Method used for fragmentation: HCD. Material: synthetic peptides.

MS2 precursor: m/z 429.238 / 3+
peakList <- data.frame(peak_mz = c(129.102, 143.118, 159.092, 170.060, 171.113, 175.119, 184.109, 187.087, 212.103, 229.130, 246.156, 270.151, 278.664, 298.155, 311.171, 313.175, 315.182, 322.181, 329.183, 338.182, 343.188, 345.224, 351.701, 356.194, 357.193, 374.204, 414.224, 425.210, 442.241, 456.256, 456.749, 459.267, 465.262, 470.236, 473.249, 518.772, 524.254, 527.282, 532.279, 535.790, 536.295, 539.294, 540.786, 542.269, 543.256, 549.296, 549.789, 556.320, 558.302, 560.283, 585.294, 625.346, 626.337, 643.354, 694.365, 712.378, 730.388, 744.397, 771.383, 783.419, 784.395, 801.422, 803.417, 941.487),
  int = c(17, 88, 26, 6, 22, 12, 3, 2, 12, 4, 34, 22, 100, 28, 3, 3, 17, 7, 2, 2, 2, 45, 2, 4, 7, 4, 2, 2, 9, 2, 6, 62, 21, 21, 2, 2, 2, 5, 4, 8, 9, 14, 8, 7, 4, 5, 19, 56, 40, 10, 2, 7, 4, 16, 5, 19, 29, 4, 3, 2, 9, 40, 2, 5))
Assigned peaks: 175.119 = y1, 246.156 = y2, 345.224 = y3, 459.267 = y4, 556.320 = y5, 278.664 = y5++, 744.397 = y7, 801.422 = y8, 465.262 = y9++, 558.302 = y10++, 171.113 = b2, 357.193 = b3, 643.354 = b6, 322.181 = b6++, 730.388 = b7, 414.224 = b8++, 941.487 = b9, 229.130 = y2-NH3, 442.241 = y4-NH3, 539.294 = y5-NH3, 270.151 = y5-NH3++, 784.395 = y8-NH3, 456.256 = y9-H2O++, 456.749 = y9-NH3++, 549.296 = y10-H2O++, 549.789 = y10-NH3++, 625.346 = b6-H2O, 313.175 = b6-H2O++, 712.378 = b7-H2O, 143.118 = a2, 184.109 = PN-CO internal, 212.103 = PN internal, 311.171 = PNV internal, 315.182 = WK internal, 374.204 = KGTS internal, 473.249 = WKGT internal, 159.092 = immonium W
Best match: GLWKGTSPNVAR, 99%
Mods: none
Elemental formula: C57H92N18O16
Calculated mass: 1284.6939 Da
Matched intensity: 82%
Bond coverage: 10 of 11
Measured neutral mass: 1284.692 Da
Order not fixed by the main ion series: G1-L2